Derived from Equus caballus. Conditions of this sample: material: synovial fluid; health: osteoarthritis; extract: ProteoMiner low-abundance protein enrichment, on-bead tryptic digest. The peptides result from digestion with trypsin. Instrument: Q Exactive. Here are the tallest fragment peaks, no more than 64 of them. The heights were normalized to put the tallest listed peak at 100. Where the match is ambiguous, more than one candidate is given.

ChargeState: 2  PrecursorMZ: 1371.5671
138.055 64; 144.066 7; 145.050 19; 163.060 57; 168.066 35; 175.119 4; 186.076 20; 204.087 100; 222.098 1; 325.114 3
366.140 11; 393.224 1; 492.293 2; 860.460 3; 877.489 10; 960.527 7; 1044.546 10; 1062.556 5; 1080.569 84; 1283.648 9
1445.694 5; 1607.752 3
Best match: N[Glycan:HexNAc2Hex9]GTLVAFR [0.90]
Modifications: an N-glycan of composition HexNAc2Hex9 on N1
Formula: C109H180N14O66
Theoretical neutral mass: 2741.1159 Da
Error: +1.4 ppm
Backbone bonds with an ion: 3 of 7
From protein: SMB domain-containing protein (F6VTD3)
Protein positions: 125-132
Precursor neutral mass: 2741.120 Da
Ions assigned: oxonium HexNAc fragment at 138.06 | oxonium HexNAc fragment at 144.07 | oxonium HexNAc-2H2O at 168.07 | y1 at 175.12 | oxonium HexNAc-H2O at 186.08 | oxonium HexNAc at 204.09 | oxonium HexHexNAc at 366.14 | y3 at 393.22 | y4 at 492.29 | Y0 at 877.49 | Y1 at 1080.57 | Y2 at 1283.65 | Y3 at 1445.69 | Y4 at 1607.75